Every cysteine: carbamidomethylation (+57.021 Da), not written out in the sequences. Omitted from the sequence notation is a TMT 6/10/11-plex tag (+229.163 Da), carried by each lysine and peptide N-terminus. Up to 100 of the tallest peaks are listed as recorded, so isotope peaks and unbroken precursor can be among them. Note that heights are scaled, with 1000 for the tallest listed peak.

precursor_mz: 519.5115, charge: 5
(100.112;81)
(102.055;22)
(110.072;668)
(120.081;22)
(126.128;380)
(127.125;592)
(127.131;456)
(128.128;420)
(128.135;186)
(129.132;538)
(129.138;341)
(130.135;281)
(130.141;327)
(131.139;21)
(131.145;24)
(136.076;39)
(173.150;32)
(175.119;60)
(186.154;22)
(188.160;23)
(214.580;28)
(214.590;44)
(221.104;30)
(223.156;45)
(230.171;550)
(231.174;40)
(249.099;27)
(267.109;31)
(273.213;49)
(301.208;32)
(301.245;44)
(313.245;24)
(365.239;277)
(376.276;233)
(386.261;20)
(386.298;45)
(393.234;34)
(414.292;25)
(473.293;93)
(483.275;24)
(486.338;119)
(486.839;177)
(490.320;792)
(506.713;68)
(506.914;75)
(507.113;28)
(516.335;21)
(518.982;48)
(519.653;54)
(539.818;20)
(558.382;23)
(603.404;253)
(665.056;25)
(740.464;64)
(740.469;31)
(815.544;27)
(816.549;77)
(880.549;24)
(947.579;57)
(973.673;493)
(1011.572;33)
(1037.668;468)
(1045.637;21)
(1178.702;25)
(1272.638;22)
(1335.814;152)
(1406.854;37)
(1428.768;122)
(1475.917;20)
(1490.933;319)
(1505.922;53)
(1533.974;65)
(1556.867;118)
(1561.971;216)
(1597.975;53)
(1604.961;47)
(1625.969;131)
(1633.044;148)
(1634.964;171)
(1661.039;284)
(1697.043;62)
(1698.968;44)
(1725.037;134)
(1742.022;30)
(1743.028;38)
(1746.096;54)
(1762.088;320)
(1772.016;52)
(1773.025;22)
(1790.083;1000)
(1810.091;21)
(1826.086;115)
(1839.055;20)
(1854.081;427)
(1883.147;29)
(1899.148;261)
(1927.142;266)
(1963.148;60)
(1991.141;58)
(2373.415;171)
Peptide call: YM[Oxidation]GKGVSKAVEHINK (prob. 0.99)
Formula: C105[13C]16H201N25[15N]4O30S; Calculated monoisotopic mass: 2592.5233 Da; Share of listed intensity explained: 70%; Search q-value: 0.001; Source protein: Alpha-enolase (ENO1, P06733); Species: Homo sapiens; Stretches of unproven order: M2-G5, V6-A9
Ion assignments:
| m/z | ion |
|---|---|
| 102.06 | Imm-E |
| 110.07 | Imm-H |
| 126.13 | reporter ion |
| 127.13 | reporter ion |
| 127.13 | reporter ion |
| 128.13 | reporter ion |
| 128.14 | reporter ion |
| 129.13 | reporter ion |
| 129.14 | reporter ion |
| 130.14 | reporter ion |
| 130.14 | reporter ion |
| 131.14 | reporter ion |
| 131.15 | reporter ion |
| 136.08 | Imm-Y |
| 230.17 | whole tag |
| 231.17 | whole tag isotope |
| 365.24 | a1 |
| 376.28 | y1 |
| 393.23 | b1 |
| 473.29 | y2-NH3 |
| 490.32 | y2 |
| 506.71 | prec-CH4SO⁵⁺ |
| 506.91 | prec-CH4SO⁵⁺ isotope |
| 507.11 | prec-CH4SO⁵⁺ 2nd isotope |
| 516.34 | int. SKA |
| 603.40 | y3 |
| 740.46 | y4 |
| 947.58 | b5-CH4SO |
| 1011.57 | b5 |
| 1490.93 | b8-CH4SO |
| 1561.97 | b9-CH4SO |
| 1597.98 | a9 |
| 1625.97 | b9 |
| 1661.04 | b10-CH4SO |
| 1697.04 | a10 |
| 1725.04 | b10 |
| 1790.08 | b11-CH4SO |
| 1826.09 | a11 |
| 1854.08 | b11 |
| 1927.14 | b12-CH4SO |
| 1963.15 | a12 |
| 1991.14 | b12 |

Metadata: Source organism: Homo sapiens. Digested with trypsin. Run on Q Exactive HF-X. Note that fragments of known charge are reported as if singly charged.